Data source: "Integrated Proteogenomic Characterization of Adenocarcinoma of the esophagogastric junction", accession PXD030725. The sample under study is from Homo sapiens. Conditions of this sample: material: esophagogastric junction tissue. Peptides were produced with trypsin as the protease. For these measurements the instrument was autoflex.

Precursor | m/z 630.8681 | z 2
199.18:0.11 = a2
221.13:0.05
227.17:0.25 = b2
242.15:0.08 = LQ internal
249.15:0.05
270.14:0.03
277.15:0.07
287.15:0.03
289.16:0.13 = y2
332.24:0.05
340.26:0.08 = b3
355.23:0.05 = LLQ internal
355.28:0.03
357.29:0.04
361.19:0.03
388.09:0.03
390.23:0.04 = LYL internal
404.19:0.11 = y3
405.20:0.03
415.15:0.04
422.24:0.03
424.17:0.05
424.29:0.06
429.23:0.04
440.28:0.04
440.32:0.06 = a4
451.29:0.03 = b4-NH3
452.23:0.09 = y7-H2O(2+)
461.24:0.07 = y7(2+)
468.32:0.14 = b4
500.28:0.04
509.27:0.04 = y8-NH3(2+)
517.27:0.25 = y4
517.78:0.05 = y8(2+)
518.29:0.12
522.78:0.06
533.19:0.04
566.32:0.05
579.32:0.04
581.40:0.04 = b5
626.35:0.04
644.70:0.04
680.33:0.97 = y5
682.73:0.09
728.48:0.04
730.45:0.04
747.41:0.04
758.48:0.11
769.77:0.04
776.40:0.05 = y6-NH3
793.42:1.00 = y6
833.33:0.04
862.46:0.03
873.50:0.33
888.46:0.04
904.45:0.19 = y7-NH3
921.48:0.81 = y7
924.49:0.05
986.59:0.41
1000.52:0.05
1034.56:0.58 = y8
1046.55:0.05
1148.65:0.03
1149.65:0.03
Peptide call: LLLQLYLDNR
Match probability: 0.99
Mods: none
Elemental formula: C58H97N15O16
Error: -1.7 ppm
Bond coverage: 7 of 9
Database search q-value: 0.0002
From protein: COMM domain-containing protein 2 (COMMD2, Q86X83)
Organism: Homo sapiens
Observed mass: 1259.722 Da